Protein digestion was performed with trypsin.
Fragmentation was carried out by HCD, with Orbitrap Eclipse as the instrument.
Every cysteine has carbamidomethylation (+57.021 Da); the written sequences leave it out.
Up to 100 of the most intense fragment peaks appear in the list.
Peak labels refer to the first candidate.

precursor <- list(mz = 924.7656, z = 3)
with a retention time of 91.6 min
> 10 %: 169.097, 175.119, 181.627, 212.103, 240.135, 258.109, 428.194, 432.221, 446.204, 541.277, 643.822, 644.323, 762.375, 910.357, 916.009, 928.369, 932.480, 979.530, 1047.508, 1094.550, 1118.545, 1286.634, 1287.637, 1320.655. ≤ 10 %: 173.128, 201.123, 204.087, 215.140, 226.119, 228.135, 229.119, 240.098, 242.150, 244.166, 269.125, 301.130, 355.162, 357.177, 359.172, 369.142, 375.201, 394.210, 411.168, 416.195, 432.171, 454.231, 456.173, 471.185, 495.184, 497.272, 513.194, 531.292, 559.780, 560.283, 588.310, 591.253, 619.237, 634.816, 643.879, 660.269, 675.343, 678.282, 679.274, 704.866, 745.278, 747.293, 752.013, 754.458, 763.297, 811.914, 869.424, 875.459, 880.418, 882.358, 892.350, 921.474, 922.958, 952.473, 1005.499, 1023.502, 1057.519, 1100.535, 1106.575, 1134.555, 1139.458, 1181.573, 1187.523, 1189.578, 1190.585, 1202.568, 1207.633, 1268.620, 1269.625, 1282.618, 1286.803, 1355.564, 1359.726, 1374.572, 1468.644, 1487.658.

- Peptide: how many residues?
  29 residues in total.

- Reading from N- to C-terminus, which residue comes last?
  Lysine (K)

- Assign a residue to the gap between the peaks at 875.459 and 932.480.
  The step is 57.021; glycine (G) has residue mass 57.021 and matches it.

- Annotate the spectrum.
  169.097 = PA internal; 173.128 = SI-CO internal; 201.123 = SI internal; 212.103 = PN internal; 240.098 = b2-H2O; 240.135 = PAA internal; 258.109 = b2; 355.162 = PAAN[Deamidated] internal; 357.177 = AN[Deamidated]GL internal; 359.172 = PNF internal; 369.142 = b3-H2O; 375.201 = y5; 432.221 = y6; 446.204 = PNFS internal; 456.173 = b4-H2O; 513.194 = b5-H2O; 531.292 = y7; 559.780 = y14 2+; 560.283 = y14 2+ isotope; 588.310 = y8; 634.816 = y16-H2O 2+; 643.822 = y16 2+; 644.323 = y16 2+ isotope; 660.269 = b6-H2O; 675.343 = y9; 747.293 = b7-H2O; 762.375 = y10; 875.459 = y11; 910.357 = b8-H2O; 922.958 = y21 2+; 928.369 = b8; 932.480 = y12; 1047.508 = y13; 1100.535 = y14-H2O; 1118.545 = y14; 1139.458 = b10; 1189.578 = y15; 1190.585 = y15 isotope; 1268.620 = y16-H2O; 1269.625 = y16-H2O isotope; 1286.634 = y16; 1287.637 = y16 isotope; 1355.564 = b12-H2O; 1468.644 = b13-H2O

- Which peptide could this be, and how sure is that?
  EQESGFSYPNFSIPAAN[Deamidated]GLSSGVGGGGGK
Reliability: 0.99

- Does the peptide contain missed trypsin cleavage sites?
  None were missed.